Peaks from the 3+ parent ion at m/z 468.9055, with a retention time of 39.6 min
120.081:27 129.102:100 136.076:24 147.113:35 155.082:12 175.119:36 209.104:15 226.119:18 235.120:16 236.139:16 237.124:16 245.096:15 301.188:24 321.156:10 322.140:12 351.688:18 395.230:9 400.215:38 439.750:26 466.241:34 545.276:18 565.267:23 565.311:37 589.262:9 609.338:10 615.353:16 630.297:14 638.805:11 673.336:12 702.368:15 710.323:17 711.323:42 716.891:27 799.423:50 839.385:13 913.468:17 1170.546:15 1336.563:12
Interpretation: KFSENPHVYQR [99%]
Mods: none
Elemental formula: C63H93N19O18
Matched intensity: 40%
Protein match: RNA/RNP complex-1-interacting phosphatase (DUSP11, O75319)
Protein positions: 266-276
Observed mass: 1403.695 Da
Residues whose order the peaks leave open: F2-E4, Y9-Q10
Peak assignments: 120.081 -> Imm-F | 136.076 -> Imm-Y | 175.119 -> y1 | 235.120 -> internal PH | 351.688 -> y5^2 | 400.215 -> y6^2 | 466.241 -> y3 | 565.311 -> y4 | 589.262 -> b5-NH3 | 630.297 -> y10-NH3^2 | 638.805 -> y10^2 | 702.368 -> y5 | 799.423 -> y6 | 913.468 -> y7

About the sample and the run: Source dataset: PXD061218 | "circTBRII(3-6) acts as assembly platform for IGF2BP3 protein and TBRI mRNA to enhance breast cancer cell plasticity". The sample was obtained from Homo sapiens. enzyme=trypsin. Recorded with HCD fragmentation (instrument: Orbitrap Exploris 480).